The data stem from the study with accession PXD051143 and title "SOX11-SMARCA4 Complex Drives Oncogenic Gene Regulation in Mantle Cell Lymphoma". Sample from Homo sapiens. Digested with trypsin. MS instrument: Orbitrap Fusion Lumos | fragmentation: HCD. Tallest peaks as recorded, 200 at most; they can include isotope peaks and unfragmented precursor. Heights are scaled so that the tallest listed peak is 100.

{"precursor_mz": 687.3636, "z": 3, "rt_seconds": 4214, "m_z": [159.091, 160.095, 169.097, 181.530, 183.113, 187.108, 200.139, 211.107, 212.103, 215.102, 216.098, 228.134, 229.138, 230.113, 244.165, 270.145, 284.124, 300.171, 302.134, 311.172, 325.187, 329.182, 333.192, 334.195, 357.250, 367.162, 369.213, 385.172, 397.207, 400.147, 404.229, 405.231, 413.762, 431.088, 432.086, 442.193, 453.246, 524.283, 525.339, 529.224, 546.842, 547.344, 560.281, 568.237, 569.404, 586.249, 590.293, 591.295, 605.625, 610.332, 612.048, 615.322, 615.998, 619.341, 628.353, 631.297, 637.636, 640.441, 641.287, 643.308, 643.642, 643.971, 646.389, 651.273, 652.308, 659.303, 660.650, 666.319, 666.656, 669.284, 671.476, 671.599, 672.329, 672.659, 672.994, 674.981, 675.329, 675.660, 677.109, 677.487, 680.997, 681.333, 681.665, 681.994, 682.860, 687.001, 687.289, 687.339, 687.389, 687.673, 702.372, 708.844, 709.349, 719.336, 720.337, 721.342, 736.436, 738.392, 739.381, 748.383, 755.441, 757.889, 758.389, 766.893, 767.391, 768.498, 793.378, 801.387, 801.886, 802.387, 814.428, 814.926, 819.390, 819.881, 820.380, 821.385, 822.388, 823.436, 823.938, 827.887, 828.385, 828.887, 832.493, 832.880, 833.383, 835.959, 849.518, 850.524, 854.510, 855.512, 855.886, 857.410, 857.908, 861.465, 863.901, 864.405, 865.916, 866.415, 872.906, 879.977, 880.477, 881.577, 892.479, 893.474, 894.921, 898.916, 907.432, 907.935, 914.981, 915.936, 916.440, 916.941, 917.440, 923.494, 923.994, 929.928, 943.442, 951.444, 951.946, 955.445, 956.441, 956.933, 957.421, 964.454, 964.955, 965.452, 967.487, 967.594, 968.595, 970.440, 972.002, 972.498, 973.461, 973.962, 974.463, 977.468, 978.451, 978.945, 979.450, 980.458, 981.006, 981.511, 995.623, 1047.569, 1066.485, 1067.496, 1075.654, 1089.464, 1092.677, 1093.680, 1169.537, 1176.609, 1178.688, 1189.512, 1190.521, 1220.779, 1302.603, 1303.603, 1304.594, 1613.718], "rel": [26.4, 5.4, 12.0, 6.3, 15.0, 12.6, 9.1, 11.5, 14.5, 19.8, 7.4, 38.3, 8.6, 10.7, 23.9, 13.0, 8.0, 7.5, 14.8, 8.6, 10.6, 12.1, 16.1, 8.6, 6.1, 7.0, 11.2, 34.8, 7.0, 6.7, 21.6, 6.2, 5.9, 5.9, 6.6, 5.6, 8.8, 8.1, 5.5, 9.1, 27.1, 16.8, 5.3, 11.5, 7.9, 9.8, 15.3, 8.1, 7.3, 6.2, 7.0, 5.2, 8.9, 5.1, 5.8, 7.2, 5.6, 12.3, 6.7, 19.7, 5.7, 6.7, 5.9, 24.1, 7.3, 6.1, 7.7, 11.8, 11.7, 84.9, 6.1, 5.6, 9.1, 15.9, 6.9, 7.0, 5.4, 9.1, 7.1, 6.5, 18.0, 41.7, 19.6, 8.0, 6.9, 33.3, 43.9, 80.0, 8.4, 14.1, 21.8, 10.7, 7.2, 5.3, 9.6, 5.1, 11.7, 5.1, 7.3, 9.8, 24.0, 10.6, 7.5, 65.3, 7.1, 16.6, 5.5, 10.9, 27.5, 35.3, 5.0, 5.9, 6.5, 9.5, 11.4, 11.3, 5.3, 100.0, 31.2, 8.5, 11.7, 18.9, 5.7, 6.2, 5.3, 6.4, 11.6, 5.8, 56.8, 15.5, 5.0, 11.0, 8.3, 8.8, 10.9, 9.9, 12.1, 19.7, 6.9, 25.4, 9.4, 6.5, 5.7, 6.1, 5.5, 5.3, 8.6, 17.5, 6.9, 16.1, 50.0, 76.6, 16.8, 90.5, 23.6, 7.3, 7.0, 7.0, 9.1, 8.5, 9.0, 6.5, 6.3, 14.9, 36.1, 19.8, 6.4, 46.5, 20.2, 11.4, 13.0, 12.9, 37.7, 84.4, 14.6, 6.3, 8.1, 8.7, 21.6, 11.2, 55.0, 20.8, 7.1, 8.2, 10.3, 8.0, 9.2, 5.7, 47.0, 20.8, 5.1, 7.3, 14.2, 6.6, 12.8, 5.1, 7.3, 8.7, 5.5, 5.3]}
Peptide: VDSLLENLEK[+58.0055]IEKEQSK - 0.75
Measured neutral mass: 2059.069 Da
Annotated peaks:
m/z 619.34: y5
m/z 748.38: y6 +E
m/z 861.47: y7 +I
m/z 1047.57: y8 +K[+58.0055]
m/z 524.28: y8++
m/z 1176.61: y9 +E
m/z 702.37: y11++ +NL
m/z 766.89: y12++ +E
m/z 823.44: y13++ +L
m/z 879.98: y14++ +L
m/z 923.49: y15++ +S
m/z 616.00: y15+++
m/z 981.01: y16++ +D
m/z 215.10: b2 +VD
m/z 302.13: b3 +S
m/z 757.89: y12-H2O++
m/z 814.43: y13-H2O++
m/z 814.93: y13-NH3++
m/z 914.98: y15-NH3++
m/z 972.00: y16-H2O++
m/z 284.12: b3-H2O
m/z 397.21: b4-H2O
m/z 187.11: a2
m/z 758.39: y12-H2O++ isotope
m/z 767.39: y12++ isotope
m/z 823.94: y13++ isotope
m/z 880.48: y14++ isotope
m/z 923.99: y15++ isotope
m/z 972.50: y16-H2O++ isotope
m/z 981.51: y16++ isotope